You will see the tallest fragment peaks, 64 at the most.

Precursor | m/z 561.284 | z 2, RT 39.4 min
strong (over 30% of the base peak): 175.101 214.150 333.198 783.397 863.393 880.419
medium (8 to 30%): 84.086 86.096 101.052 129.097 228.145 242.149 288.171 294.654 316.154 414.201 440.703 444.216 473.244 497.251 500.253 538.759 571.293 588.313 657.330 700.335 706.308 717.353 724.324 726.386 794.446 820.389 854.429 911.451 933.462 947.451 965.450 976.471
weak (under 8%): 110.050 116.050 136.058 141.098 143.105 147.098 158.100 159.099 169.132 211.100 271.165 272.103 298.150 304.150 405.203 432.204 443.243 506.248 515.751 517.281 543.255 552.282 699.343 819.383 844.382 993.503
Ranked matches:
1) (cam)-ALYEAGERR, 90%
Mods: carbamidomethylation on the N-terminus
Intensity explained: 42%
Cleavages seen: 6 of 8
From protein: Annexin A1 (ANXA1, P04083)
Species: Homo sapiens
Order not fixed by the main ion series: G6-R8
Ion assignments: y7-NH3 = 863.393, a2 = 214.150, y7 = 880.419, y6-NH3 = 700.335, y5-NH3 = 571.293, y8^2 = 497.251, b2 = 242.149, y8-NH3 = 976.471, y4-NH3 = 500.253, y6 = 717.353, y5 = 588.313, b8 = 947.451, Imm-L/I = 86.096, precursor-H2O^2 = 552.282, y6-H2O = 699.343, y3-NH3 = 443.243, b3 = 405.203, y7-NH3^2 = 432.204, y8 = 993.503, y4 = 517.281

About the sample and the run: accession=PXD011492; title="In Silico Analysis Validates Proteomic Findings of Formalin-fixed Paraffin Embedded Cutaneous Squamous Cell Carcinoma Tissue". Species sampled: Homo sapiens. The sample: material: skin tissue, formalin-fixed paraffin-embedded, laser-capture microdissected; clinical group: cutaneous squamous cell carcinoma tumor. Proteins were digested with trypsin. Spectra were acquired on LTQ Orbitrap.